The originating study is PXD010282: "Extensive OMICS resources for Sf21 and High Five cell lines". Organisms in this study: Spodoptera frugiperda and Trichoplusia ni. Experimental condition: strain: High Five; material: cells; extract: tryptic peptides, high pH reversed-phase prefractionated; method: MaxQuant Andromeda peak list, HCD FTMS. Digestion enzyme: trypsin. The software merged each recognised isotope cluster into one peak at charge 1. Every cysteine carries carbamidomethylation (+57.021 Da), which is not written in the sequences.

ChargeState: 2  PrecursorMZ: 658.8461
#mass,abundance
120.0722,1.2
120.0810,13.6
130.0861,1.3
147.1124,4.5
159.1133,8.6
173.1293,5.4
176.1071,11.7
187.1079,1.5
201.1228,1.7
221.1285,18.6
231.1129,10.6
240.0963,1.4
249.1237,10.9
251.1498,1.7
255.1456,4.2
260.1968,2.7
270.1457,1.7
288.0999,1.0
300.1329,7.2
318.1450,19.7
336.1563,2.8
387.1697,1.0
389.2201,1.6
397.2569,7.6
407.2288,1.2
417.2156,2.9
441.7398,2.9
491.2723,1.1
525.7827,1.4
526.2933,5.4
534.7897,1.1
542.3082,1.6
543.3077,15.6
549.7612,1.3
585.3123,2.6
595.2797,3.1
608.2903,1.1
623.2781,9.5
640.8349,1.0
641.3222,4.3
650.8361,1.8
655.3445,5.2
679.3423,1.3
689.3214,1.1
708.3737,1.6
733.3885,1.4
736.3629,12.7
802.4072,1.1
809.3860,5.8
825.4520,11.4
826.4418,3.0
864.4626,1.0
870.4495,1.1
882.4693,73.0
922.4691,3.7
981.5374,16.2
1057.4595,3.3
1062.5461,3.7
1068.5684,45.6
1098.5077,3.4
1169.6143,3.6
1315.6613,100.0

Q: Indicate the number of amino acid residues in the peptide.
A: Length: 12 residues.

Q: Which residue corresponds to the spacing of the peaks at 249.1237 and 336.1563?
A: The residue matching the gap of 87.0326 is serine (S), residue mass 87.0320.

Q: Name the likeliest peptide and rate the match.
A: FTSVGGLEEHIK
Confidence in the match: near certain

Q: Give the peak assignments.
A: 147.1124 is y1, 260.1968 is y2, 397.2569 is y3, 526.2933 is y4, 655.3445 is y5, 825.4520 is y7, 882.4693 is y8, 441.7398 is y8++, 981.5374 is y9, 491.2723 is y9++, 1068.5684 is y10, 534.7897 is y10++, 1169.6143 is y11, 585.3123 is y11++, 249.1237 is b2, 336.1563 is b3, 130.0861 is y1-NH3, 864.4626 is y8-H2O, 525.7827 is y10-H2O++, 231.1129 is b2-H2O, 318.1450 is b3-H2O, 417.2156 is b4-H2O, 221.1285 is a2, 159.1133 is int(SV-CO), 187.1079 is int(SV), 251.1498 is int(HI), 120.0810 is immonium F

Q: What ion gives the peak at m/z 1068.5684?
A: At m/z 1068.5684: y10, corresponding to the last 10 residues (SVGGLEEHIK), charge 1+.

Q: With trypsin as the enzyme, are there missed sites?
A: None were missed.

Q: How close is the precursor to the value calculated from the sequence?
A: Theory gives m/z 658.8459; the error is then +0.3 ppm.

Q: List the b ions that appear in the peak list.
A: b2 and b3.